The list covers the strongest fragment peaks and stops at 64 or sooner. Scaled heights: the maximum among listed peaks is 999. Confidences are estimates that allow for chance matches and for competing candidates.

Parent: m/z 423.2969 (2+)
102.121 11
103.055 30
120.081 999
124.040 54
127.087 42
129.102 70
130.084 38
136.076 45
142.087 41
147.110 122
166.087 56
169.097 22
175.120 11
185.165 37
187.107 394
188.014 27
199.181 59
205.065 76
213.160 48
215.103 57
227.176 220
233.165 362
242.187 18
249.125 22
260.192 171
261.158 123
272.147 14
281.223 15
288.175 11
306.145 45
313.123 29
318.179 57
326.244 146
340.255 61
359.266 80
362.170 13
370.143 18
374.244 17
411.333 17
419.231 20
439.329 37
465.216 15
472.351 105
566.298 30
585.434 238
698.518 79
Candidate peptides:
* FLILVIK (near certain, 99%)
Modifications: none | Chemical formula: C44H76N8O8 | Precursor error: +0.8 ppm | Bond coverage: 6 of 6 | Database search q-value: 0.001 | Peptide ends: one end was not made by the enzyme | Residues the ladder does not order: none
Annotated peaks: {"120.081": "imm F", "233.165": "a2", "585.434": "y5", "227.176": "internal LI", "260.192": "y2", "326.244": "internal ILV", "261.158": "b2", "147.110": "y1", "472.351": "y4", "359.266": "y3", "698.518": "y6", "129.102": "y1-H2O", "199.181": "internal LI-CO", "213.160": "internal LV", "130.084": "y1-NH3", "185.165": "internal LV-CO", "439.329": "internal LILV", "242.187": "y2-H2O", "374.244": "b3"}

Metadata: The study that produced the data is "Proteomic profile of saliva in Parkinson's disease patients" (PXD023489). Taxon: Homo sapiens. The protein sample was treated with trypsin for digestion. Measurements were performed with Q Exactive as the instrument.